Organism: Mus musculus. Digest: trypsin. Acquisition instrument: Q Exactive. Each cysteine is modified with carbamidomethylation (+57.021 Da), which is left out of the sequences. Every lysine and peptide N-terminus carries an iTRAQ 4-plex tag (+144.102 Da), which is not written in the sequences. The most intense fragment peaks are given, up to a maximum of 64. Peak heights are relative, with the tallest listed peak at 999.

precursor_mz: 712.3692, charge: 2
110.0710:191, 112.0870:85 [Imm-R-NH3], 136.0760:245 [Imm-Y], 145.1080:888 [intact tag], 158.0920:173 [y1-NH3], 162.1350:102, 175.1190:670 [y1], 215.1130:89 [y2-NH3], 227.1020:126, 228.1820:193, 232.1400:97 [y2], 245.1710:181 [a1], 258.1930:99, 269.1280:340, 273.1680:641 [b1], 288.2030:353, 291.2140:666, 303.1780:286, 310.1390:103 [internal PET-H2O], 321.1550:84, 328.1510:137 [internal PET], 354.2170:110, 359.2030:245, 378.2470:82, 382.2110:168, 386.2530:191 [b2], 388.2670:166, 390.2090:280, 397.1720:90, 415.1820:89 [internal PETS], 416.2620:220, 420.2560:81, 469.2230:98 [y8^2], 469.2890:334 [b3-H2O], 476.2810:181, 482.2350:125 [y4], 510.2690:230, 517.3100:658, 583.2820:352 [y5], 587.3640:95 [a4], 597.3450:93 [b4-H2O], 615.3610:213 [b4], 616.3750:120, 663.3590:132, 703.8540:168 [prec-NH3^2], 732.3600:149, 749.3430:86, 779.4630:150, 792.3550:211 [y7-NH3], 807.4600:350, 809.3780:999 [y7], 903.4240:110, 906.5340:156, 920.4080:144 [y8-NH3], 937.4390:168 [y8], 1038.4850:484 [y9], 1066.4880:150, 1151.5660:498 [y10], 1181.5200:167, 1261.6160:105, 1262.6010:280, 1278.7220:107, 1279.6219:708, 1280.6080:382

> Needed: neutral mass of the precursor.
1422.724 Da, which is the difference m/z − 1.00728 multiplied by 2.

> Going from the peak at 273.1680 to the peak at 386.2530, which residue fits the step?
Subtraction gives 113.0850, which matches the residue mass of leucine or isoleucine (L/I) (113.0841).

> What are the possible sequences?
QLTQPETSYGR, probability 99%

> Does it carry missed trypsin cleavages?
None present.

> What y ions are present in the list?
y1, y2, y4, y5, y7, y8, y9 and y10.

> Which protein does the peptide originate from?
Drebrin-like protein (Dbnl, Q62418), residues 297 to 307.

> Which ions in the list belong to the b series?
b1, b2 and b4.